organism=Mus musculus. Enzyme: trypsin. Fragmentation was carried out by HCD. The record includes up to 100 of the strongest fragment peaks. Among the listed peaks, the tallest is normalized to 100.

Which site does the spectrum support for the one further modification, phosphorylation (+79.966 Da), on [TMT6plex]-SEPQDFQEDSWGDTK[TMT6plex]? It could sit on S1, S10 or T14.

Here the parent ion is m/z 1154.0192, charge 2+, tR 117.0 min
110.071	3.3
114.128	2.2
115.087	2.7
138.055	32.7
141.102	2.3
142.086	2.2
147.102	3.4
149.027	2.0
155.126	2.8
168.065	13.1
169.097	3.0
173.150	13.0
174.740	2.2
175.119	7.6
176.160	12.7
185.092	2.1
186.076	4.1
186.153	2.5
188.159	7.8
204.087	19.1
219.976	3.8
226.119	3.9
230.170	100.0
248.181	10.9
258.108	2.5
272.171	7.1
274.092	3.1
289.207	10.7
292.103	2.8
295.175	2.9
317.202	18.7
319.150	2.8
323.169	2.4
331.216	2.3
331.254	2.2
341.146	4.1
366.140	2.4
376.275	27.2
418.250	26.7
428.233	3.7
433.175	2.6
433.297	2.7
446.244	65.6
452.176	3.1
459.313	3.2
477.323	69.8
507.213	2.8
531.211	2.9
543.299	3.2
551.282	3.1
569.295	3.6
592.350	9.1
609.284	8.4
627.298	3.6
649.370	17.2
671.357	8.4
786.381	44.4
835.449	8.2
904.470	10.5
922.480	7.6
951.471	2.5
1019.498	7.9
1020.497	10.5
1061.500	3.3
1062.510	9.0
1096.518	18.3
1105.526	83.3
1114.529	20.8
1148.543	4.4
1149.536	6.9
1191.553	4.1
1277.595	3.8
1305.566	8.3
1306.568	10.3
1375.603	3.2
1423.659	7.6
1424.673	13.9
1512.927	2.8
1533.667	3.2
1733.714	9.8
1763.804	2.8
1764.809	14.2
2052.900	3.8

Assigned site S10: [TMT6plex]-SEPQDFQEDS[Phospho]WGDTK[TMT6plex]. The ion evidence from y2 at 477.323, y3 at 592.350 and y4 at 649.370 matches a modified S10 and not a modification on T14. Ion(s) b1 at 317.202, b2 at 446.244 and b5 at 786.381: match for S10, no match for S1.

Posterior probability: 99%
Labelled peaks: tag ion 230.170; y2 477.323; b2 446.244; b5 786.381; y1 376.275; a2 418.250; b1 317.202; y4 649.370; a1 289.207; y6-H3PO4 904.470; b9 M+1 1306.568; y3 592.350; b4 671.357; b9 1305.566; y5 835.449; y7-H3PO4 1019.498; y10-H3PO4 1423.659; y8-H3PO4 1148.543; int. PQD 341.146; b2-H2O 428.233; b7 1061.500; y2-H2O 459.313; b3 543.299; y13-H3PO4 1763.804